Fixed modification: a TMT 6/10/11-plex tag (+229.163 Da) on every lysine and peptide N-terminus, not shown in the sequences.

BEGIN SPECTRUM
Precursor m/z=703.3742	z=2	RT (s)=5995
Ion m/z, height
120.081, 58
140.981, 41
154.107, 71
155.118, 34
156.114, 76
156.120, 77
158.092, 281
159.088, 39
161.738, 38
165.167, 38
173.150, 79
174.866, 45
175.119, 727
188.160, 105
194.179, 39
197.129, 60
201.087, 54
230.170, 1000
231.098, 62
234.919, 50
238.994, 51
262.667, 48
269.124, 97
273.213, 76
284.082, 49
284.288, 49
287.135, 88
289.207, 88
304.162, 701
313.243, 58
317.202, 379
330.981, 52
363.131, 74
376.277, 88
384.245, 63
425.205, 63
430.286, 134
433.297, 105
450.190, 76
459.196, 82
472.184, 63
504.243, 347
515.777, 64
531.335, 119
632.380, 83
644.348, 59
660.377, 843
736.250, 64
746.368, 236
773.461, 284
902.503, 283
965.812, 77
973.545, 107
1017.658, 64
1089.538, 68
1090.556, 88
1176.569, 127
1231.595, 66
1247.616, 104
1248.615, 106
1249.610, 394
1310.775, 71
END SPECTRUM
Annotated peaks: y1-NH3 = 158.092, y1 = 175.119, internal EA = 201.087, intact tag = 230.170, internal TE = 231.098, y2-NH3 = 287.135, a1 = 289.207, y2 = 304.162, b1 = 317.202, b2 = 430.286, y4 = 504.243, b3 = 531.335, a4 = 632.380, b4 = 660.377, y6 = 746.368, b5 = 773.461, b6 = 902.503, b7 = 973.545, y9 = 1089.538
Best candidate: SLTELEAEER
How sure: very high
PTMs: only the fixed ones
Chemical formula: C56[13C]4H101N14[15N]O23
Monoisotopic mass: 1404.7299 Da
Explained intensity: 65%
Bonds covered: 9 of 9
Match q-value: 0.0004
Stretches of unproven order: none

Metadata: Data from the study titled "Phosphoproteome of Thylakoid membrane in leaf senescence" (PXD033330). Sampled organism(s): Arabidopsis thaliana. Experimental condition: material: leaf thylakoid membrane; extract: phosphopeptides (Fe3+-NTA IMAC enrichment); fraction: 03. Protease: trypsin. Spectrometer: Q Exactive.